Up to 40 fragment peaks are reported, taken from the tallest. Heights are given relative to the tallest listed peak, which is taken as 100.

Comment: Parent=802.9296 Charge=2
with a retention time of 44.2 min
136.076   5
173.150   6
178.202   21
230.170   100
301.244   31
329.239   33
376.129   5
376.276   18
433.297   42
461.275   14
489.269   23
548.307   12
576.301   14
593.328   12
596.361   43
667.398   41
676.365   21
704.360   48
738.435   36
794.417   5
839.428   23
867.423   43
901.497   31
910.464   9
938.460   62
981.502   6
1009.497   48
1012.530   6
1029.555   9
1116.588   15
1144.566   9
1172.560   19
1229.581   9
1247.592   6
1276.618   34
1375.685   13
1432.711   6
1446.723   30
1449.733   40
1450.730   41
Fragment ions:
m/z 230.170: cleaved tag
m/z 938.460: b6+
m/z 1009.497: b7+
m/z 704.360: b4+
m/z 867.423: b5+
m/z 596.361: y3+
m/z 433.297: y2+
m/z 667.398: y4+
m/z 738.435: y5+
m/z 1276.618: y9+
m/z 329.239: b1+
m/z 901.497: y6+
m/z 301.244: a1+
m/z 489.269: b2+
m/z 839.428: a5+
m/z 676.365: a4+
m/z 1172.560: b8+
m/z 376.276: y1+
m/z 1116.588: y8+
m/z 576.301: b3+
m/z 461.275: a2+
m/z 548.307: a3+
m/z 1229.581: b9+
m/z 1029.555: y7+
m/z 1144.566: a8+
m/z 910.464: a6+
m/z 981.502: a7+
m/z 1012.530: y7-NH3+
m/z 136.076: Imm-Y
m/z 376.129: C(cam)SQ internal
m/z 794.417: p-NH3++
Ranking:
* (tmt)-VC(cam)SQYAAYGK(tmt)	0.99
Mods: a TMT 6/10/11-plex tag on the N-terminus, carbamidomethylation on C2 and a TMT 6/10/11-plex tag on K10 | Precursor mass error: +0.8 ppm | Bonds covered: 9 of 9 | Protein: Vitamin D-binding protein (Gc, P21614) | Residues: 219-228 | Protein's organism: Mus musculus | Measured neutral mass: 1603.845 Da

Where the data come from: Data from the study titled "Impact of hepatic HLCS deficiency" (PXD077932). Sample species: Mus musculus. The sample: run type: fraction series; material: liver; genotype: Hlcs floxed; time: 24 h fasted; tmt mix: eGFP-injected control and iCre-injected Hlcs liver knockout; fraction: 7. Proteins were subjected to digestion with trypsin. Fragmentation by HCD; spectra measured on Orbitrap Fusion Lumos.